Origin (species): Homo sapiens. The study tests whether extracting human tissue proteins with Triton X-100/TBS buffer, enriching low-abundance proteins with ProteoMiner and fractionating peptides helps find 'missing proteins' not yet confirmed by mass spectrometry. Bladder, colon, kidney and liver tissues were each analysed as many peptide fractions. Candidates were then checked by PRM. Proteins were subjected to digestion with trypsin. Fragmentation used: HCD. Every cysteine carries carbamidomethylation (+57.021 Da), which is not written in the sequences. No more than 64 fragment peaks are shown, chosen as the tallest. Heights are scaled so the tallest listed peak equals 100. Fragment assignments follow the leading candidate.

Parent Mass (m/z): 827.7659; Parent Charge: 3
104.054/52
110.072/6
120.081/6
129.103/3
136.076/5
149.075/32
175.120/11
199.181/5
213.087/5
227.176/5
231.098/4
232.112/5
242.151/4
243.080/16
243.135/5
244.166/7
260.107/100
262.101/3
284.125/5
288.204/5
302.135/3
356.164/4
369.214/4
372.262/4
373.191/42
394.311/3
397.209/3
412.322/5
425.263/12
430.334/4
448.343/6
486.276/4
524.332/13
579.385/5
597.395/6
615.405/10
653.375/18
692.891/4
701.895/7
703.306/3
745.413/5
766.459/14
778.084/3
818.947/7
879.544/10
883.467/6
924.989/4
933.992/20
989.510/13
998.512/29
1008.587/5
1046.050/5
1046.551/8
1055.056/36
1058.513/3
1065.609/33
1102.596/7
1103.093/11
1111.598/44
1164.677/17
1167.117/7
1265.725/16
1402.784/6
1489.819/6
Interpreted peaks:
175.120 → y1
288.204 → y2
425.263 → y3
524.332 → y4
653.375 → y5
766.459 → y6
879.544 → y7
1008.587 → y8
1065.609 → y9
1164.677 → y10
1265.725 → y11
1402.784 → y12
701.895 → y12^2+
1489.819 → y13
745.413 → y13^2+
818.947 → y14^2+
883.467 → y15^2+
933.992 → y16^2+
998.512 → y17^2+
1055.056 → y18^2+
1111.598 → y19^2+
260.107 → b2
373.191 → b3
486.276 → b4
692.891 → y12-18^2+
924.989 → y16-18^2+
989.510 → y17-18^2+
1046.050 → y18-18^2+
1046.551 → y18-17^2+
1102.596 → y19-18^2+
1103.093 → y19-17^2+
1167.117 → y20-17^2+
243.080 → b2-17
356.164 → b3-17
232.112 → a2
199.181 → internal-LL-28
213.087 → internal-ET-18
227.176 → internal-LL
231.098 → internal-ET
242.151 → internal-QL
243.135 → internal-LE
104.054 → imm(M)
110.072 → imm(H)
120.081 → imm(F)
Peptide call: MQLLETEFSHTVGELIEVHLR (0.99)
Formula: C110H177N29O34S | Mass error: +1.0 ppm | Bonds covered: 19 of 20 | Organism: Homo sapiens | Neutral mass: 2480.276 Da | Order not shown by the fragments: M1-Q2